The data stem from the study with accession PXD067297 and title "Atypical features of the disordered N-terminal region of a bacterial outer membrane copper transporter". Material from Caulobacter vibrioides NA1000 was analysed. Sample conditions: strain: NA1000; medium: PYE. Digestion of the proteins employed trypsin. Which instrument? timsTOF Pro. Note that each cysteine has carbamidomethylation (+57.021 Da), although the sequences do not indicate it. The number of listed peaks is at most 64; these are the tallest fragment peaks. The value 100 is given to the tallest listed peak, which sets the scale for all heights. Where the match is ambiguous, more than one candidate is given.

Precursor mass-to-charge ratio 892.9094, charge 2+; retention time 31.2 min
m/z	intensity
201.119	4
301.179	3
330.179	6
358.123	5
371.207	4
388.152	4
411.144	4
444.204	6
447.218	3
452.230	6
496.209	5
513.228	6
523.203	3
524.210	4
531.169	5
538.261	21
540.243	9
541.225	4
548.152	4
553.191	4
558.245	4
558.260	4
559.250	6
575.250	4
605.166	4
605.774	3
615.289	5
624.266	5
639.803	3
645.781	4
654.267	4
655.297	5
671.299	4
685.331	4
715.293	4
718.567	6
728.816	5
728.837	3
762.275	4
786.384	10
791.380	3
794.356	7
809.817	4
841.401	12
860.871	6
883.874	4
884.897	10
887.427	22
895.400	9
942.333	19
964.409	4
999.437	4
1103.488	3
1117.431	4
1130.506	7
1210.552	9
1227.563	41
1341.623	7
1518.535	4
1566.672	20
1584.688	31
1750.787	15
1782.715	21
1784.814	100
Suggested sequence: SIQDNPDQTTFSFER, 0.99
Modified residues: none
Precursor mass error: +1.6 ppm
Matched intensity: 56%
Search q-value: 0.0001
From protein: TonB-dependent receptor (CCNA_00451, A0A0H3C3S0)
Species: Caulobacter vibrioides
Neutral mass: 1783.804 Da
Matched peaks:
| m/z | ion |
|---|---|
| 1784.814 | parent |
| 1227.563 | y10 |
| 1584.688 | y13 |
| 887.427 | y7 |
| 538.261 | y4 |
| 1566.672 | y13-18 |
| 786.384 | y6 |
| 540.243 | b5-18 |
| 1210.552 | y10-17 |
| 1341.623 | y11 |
| 1130.506 | y9 |
| 444.204 | b4 |
| 728.816 | y12(2+) |
| 655.297 | b6 |
| 671.299 | y11(2+) |
| 685.331 | y5 |
| 541.225 | b5-17 |
| 558.245 | b5 |
| 999.437 | b9 |
| 605.774 | y10-17(2+) |